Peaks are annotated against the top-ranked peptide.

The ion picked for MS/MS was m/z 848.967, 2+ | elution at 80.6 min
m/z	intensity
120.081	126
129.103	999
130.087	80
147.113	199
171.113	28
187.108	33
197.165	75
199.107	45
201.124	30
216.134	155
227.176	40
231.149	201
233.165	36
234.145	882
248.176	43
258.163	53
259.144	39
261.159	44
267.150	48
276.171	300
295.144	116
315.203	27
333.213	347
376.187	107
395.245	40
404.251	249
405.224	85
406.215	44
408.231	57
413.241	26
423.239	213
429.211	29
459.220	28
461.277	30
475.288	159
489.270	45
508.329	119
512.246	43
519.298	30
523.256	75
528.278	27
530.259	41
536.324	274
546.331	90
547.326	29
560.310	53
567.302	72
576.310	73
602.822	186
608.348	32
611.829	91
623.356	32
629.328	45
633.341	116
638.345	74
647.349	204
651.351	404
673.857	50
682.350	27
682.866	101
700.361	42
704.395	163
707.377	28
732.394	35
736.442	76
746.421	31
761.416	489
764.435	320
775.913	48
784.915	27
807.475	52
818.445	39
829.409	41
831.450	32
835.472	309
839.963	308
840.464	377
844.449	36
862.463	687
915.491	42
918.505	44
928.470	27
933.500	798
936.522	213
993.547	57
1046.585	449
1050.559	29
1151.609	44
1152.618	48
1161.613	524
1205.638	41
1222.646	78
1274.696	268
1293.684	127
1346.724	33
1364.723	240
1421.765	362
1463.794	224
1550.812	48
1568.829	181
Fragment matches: 129.103 [y1-H2O] | 234.145 [y2] | 933.500 [y11] | 862.463 [y10] | 1161.613 [y13] | 761.416 [y9] | 1046.585 [y12] | 651.351 [b5] | 840.464 [precursor-H2O++ iso1] | 1421.765 [y15] | 333.213 [y3] | 764.435 [b6] | 835.472 [b7] | 839.963 [precursor-H2O++] | 276.171 [b2] | 536.324 [b4] | 1274.696 [y14] | 404.251 [y4] | 1364.723 [b14] | 1463.794 [b15] | 423.239 [b3] | 936.522 [b8] | 647.349 [b13++] | 147.113 [y1] | 602.822 [b12-H2O++] | 1568.829 [y16] | 704.395 [y8] | 475.288 [y5] | 216.134 [y2-H2O] | 1293.684 [b13] | 120.081 [Imm-F] | 508.329 [a4] | 633.341 [b5-H2O] | 295.144 [FF internal] | 376.187 [FLD internal] | 682.866 [b14++] | 611.829 [b12++] | 546.331 [y6] | 130.087 [y1-NH3] | 1222.646 [b12] | 736.442 [a6] | 523.256 [FFLD internal] | 638.345 [b13-H2O++] | 576.310 [b11++] | 567.302 [b11-H2O++] | 408.231 [FFL internal] | 993.547 [b9] | 258.163 [b2-H2O] | 807.475 [a7] | 673.857 [b14-H2O++] | 775.913 [b16++] | 267.150 [FF-CO internal] | 1550.812 [b16] | 1152.618 [b11 iso1] | 489.270 [FLDL internal] | 406.215 [b3-NH3] | 261.159 [FL internal] | 1151.609 [b11] | 918.505 [b8-H2O] | 248.176 [a2] | 915.491 [y11-H2O] | 395.245 [a3] | 818.445 [b7-NH3] | 259.144 [b2-NH3] | 844.449 [y10-H2O] | 233.165 [FL-CO internal] | 732.394 [b15++] | 187.108 [VS internal] | 623.356 [a5] | 746.421 [b6-H2O] | 519.298 [b4-NH3] | 1050.559 [b10] | 171.113 [AV internal] | 784.915 [y16++] | 315.203 [y3-H2O] | 413.241 [LDLA internal]
Rank 1: KFFLDLATGGTAAAVSK
Reliability: 99%
Mods: none; Formula: C78H125N19O23; Calculated mass: 1695.9196 Da; Matched intensity: 92%; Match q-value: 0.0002; Precursor neutral mass: 1695.919 Da; Residues whose order the peaks leave open: none

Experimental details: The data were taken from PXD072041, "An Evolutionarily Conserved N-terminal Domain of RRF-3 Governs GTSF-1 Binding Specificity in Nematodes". The study's record names Caenorhabditis briggsae and Pristionchus pacificus. The sample: material: whole animals (gravid adults); genotype: wild type; treatment: IgG control (rabbit IgG); time: adult; extract: immunoprecipitation. Proteolysis: trypsin. The spectra come from Q Exactive Plus, and fragmentation was by HCD.